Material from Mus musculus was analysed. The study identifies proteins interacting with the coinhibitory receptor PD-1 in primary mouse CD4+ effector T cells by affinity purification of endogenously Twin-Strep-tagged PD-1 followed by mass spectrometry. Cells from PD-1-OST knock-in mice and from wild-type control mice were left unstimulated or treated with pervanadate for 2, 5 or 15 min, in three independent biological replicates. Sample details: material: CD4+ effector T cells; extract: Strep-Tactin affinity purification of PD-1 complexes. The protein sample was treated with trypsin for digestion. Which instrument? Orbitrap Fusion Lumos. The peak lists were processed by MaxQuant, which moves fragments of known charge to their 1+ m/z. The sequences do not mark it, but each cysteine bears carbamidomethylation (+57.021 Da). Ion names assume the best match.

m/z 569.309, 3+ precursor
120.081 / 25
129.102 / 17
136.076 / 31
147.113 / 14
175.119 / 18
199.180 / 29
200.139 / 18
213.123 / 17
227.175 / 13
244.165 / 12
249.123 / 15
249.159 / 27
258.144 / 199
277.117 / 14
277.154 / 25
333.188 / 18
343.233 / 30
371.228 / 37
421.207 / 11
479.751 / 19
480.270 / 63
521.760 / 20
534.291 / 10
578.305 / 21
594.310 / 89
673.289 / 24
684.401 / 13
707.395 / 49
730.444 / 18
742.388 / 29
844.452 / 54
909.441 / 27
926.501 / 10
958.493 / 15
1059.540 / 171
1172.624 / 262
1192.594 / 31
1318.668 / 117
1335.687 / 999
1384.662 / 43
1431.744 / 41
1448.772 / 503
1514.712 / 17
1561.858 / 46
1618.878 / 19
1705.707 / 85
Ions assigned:
175.119,y1
480.270,y4
594.310,y5
707.395,y6
844.452,y7
958.493,y8
479.751,y8^2
1059.540,y9
1172.624,y10
1335.687,y11
1448.772,y12
1561.858,y13
1618.878,y14
258.144,b3
371.228,b4
534.291,b5
521.760,y9-NH3^2
578.305,y10-NH3^2
1318.668,y11-NH3
1431.744,y12-NH3
343.233,a4
199.180,LI-CO internal
227.175,LI internal
249.159,IY-CO internal
277.154,IY internal
136.076,imm(Y)
Candidate peptides: {"SGLIYLTNHINPHAR": 0.99}
PTMs: none | Chemical formula: C76H120N24O21 | Share of listed intensity explained: 86% | Backbone bonds with an ion: 12 of 14 | Protein's organism: Mus musculus | Measured neutral mass: 1704.905 Da | Order not fixed by the main ion series: P12-A14